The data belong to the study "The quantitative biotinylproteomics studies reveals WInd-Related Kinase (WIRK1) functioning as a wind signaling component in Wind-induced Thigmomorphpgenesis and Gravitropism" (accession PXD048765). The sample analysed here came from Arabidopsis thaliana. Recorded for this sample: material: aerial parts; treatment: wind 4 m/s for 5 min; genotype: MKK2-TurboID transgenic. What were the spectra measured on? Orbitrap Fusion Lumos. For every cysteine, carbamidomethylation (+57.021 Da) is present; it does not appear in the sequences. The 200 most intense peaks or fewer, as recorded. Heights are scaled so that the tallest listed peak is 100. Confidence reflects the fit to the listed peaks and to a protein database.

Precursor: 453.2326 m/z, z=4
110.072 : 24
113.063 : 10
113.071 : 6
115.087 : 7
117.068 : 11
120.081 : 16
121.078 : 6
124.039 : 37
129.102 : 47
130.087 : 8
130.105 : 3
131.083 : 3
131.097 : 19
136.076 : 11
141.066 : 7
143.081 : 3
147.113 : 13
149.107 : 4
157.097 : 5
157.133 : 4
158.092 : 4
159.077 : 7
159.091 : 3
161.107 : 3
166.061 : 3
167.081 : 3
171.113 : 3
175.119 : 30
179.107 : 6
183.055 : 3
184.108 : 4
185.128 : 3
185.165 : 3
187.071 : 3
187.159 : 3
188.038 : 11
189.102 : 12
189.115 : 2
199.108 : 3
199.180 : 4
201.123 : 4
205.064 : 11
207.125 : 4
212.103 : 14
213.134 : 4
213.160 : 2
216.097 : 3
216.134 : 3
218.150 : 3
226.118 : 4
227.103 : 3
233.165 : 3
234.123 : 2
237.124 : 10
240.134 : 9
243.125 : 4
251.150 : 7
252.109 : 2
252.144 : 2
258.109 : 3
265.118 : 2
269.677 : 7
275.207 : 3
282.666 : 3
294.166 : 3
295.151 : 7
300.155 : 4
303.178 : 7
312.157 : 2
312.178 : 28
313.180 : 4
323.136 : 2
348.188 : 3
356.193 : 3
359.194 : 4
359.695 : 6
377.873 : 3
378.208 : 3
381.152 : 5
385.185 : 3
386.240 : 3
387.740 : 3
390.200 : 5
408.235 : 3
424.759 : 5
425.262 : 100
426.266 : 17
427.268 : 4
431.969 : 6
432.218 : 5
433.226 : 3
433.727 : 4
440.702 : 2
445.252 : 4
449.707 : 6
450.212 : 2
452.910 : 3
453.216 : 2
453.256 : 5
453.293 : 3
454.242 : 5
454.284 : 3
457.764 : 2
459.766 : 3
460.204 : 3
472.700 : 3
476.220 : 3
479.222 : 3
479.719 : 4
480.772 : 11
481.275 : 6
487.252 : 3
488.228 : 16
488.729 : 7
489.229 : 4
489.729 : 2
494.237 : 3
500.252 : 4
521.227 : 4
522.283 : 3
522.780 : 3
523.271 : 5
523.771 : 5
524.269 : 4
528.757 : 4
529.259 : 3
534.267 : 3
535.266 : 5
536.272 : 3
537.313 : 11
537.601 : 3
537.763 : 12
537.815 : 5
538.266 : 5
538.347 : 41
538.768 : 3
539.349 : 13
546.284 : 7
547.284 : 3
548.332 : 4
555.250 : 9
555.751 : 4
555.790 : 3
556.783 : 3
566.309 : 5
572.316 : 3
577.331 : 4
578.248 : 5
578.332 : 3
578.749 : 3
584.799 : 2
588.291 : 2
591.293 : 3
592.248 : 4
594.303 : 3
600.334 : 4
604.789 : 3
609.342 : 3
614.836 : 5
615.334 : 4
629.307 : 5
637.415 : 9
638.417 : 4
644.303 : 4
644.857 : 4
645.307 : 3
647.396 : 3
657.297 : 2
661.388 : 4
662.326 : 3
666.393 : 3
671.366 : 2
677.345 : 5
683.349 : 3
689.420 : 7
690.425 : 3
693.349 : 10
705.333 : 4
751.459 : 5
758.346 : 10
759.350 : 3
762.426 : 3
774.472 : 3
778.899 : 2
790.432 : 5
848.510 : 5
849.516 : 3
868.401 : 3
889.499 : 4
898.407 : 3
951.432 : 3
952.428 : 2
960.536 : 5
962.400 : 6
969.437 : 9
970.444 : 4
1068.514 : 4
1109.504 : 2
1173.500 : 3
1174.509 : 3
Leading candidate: GM[Oxidation]TYLHNEPNVIIHR - confident
Modified residues: oxidation on M2
Chemical formula: C79H124N24O23S
Mass error: +1.2 ppm
Matched intensity: 38%
Backbone bonds with an ion: 10 of 14
From protein: Serine/threonine-protein kinase VIK (VIK, Q9XI87)
Location: 270-284
Taxon: Arabidopsis thaliana
Peak identities:
425.26 y3
538.35 y4
175.12 y1
312.18 y2
110.07 imm. H
426.27 y3 13C
212.10 int PN
539.35 y4 13C
205.06 b2
480.77 y8-NH3 2+
136.08 imm. Y
237.12 int TY-CO
637.42 y5
269.68 y4 2+
251.15 int LH
141.07 b2-CH4SO
295.15 y2-NH3
962.40 b8
481.28 y8-NH3 2+ 13C
424.76 y7 2+
614.84 y10 2+
751.46 y6
848.51 y7
381.15 int HNE
578.25 b10-H2O 2+
615.33 y10 2+ 13C
158.09 y1-NH3
213.13 y3 2+
521.23 b9-H2O 2+
638.42 y5 13C
313.18 y2 13C
427.27 y3 13C2
184.11 int PN-CO
1173.50 b10
408.24 y3-NH3
185.17 int VI-CO
199.11 int EP-CO
472.70 b8-H2O 2+
849.52 y7 13C
227.10 int EP
294.17 y2-H2O
578.75 b10-H2O 2+ 13C
1174.51 b10 13C
494.24 int LHNE
898.41 b8-CH4SO
378.21 int TYL
265.12 int TY
252.11 int HN
1109.50 b10-CH4SO
671.37 y11 2+
213.16 int VI